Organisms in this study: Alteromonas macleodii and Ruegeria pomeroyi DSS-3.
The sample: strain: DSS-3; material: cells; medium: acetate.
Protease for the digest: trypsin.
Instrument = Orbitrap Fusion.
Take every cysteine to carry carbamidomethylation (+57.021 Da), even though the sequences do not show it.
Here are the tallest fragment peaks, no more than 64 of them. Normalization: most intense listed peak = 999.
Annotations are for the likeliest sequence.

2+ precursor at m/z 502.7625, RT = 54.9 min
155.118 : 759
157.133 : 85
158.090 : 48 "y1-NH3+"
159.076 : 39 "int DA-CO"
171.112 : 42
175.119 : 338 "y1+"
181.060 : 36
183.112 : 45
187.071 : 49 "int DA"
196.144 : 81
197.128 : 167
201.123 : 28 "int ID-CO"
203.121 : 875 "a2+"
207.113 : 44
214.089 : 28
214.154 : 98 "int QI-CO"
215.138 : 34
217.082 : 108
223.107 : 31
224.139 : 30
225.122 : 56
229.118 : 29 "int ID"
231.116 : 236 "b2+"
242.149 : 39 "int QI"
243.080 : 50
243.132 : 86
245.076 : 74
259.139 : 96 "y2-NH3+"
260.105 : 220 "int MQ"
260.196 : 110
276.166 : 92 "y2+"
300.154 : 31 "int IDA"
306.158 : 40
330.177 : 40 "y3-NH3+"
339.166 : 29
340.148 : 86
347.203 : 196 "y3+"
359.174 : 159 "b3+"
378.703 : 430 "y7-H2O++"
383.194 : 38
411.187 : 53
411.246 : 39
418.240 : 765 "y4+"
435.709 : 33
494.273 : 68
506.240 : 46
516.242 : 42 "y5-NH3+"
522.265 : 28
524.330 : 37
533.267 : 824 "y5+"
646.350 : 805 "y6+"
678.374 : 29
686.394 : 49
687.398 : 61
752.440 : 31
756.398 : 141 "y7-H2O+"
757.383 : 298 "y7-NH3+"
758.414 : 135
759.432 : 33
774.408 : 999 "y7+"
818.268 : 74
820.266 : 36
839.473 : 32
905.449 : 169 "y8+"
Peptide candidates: {"VMQIDAATR": 0.99}
Chemical formula: C41H73N13O14S; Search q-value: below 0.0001; Source protein: DNA mismatch repair protein MutS (mutS, Q5LWH0); Protein's organism: Ruegeria pomeroyi; Observed mass: 1003.510 Da; Order not shown by the fragments: none